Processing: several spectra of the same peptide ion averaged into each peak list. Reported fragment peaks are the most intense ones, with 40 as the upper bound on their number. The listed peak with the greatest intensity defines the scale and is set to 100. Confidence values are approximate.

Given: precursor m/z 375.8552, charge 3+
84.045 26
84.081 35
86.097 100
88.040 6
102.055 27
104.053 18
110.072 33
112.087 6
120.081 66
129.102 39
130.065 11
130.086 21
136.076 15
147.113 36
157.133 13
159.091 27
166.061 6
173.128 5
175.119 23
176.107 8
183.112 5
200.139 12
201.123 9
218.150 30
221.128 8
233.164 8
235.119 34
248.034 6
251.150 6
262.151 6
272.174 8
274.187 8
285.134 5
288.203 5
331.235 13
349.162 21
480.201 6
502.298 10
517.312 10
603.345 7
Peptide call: PHNMEWLAK
How sure: 0.99
Not ruled out: none
Modifications: none | Elemental formula: C51H76N14O13S | Order not shown by the fragments: P1-H2
Explained peaks: 84.05 = E-H2O immonium | 84.08 = K-NH3 immonium | 86.10 = L/I immonium | 102.06 = E immonium | 104.05 = M immonium | 110.07 = H immonium | 129.10 = y1-H2O | 130.09 = y1-NH3 | 147.11 = y1 | 159.09 = W immonium | 200.14 = y2-H2O | 201.12 = y2-NH3 | 218.15 = y2 | 235.12 = b2 | 331.24 = y3 | 349.16 = b3 | 480.20 = b4 | 517.31 = y4

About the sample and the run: The sample was sourced from Escherichia coli. Fragmentation mode: HCD.